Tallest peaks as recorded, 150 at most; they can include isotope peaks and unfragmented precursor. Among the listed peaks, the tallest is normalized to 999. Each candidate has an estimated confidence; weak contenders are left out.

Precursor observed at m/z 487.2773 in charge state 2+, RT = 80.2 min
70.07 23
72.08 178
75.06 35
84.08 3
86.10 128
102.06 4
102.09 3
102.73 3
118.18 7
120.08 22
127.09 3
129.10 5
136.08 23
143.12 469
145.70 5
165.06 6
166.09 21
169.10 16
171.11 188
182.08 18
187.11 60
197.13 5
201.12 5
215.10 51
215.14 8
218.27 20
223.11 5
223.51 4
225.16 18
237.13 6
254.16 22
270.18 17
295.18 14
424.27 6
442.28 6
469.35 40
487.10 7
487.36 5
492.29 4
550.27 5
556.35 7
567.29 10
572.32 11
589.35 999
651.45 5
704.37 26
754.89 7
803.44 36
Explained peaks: 166.09 -> y1, 223.11 -> y2, 492.29 -> y4, 589.35 -> y5, 295.18 -> y5 2+, 704.37 -> y6, 803.44 -> y7, 171.11 -> b2, 270.18 -> b3, 572.32 -> y5-NH3, 143.12 -> a2, 187.11 -> internal-VD-CO, 215.10 -> internal-VD, 254.16 -> internal-PR, 424.27 -> internal-PRLG, 70.07 -> imm(P), 72.08 -> imm(V), 86.10 -> imm(L/I), 120.08 -> imm(F)
First choice: GIVDPRLGF
Probability correct: 0.99
Modified residues: none | Formula: C45H72N12O12 | Mass error: +0.8 ppm | Explained intensity: 89% | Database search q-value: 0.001

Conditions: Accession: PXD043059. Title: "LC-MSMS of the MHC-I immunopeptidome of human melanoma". Taxon: Homo sapiens. Sample details: extract: MHC class I immunoprecipitated peptides. Protease: none. These spectra were measured on orbitrap.